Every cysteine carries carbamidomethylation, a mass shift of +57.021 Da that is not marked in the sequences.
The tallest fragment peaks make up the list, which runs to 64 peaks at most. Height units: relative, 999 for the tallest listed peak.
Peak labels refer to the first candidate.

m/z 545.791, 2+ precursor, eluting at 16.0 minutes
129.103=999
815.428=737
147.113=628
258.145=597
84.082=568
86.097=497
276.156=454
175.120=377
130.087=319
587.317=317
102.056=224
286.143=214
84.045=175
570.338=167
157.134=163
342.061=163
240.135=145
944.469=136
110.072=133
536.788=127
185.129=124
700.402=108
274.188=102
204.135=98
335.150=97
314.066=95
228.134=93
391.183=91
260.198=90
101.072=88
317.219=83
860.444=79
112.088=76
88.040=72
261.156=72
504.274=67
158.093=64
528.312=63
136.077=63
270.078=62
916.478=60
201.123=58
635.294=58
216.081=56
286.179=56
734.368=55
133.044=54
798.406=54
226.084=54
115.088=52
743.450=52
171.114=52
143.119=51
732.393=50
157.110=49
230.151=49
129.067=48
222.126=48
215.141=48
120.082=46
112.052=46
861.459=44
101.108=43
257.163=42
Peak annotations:
- 84.045: Imm-E-H2O
- 84.082: Imm-K-NH3
- 86.097: Imm-L/I
- 88.040: Imm-D
- 101.108: Imm-K
- 102.056: Imm-E
- 112.088: Imm-R-NH3
- 129.103: y1-H2O
- 130.087: y1-NH3
- 147.113: y1
- 201.123: int. TV
- 258.145: y2-H2O
- 276.156: y2
- 391.183: y3
- 536.788: parent-H2O^2
- 587.317: b5
- 700.402: b6
- 798.406: b7-NH3
- 815.428: b7
- 916.478: a8
- 944.469: b8
Possible identities: {"RTVTEIDEK": "99%"}
PTMs: none
Elemental formula: C45H79N13O18
Calculated monoisotopic mass: 1089.5666 Da
Intensity explained: 63%
Bonds covered: 4 of 8
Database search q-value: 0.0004
Source protein: Proteasome activator complex subunit 3 (PSME3, P61289)
Protein positions: 204-212
Measured neutral mass: 1089.567 Da
Stretches of unproven order: R1-E5

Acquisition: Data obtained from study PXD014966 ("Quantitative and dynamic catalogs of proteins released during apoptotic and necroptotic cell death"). In terms of species, the sample is from Homo sapiens. Sample details: time: 1 h; method: label-free. The digesting enzyme was trypsin. Fragmentation | HCD.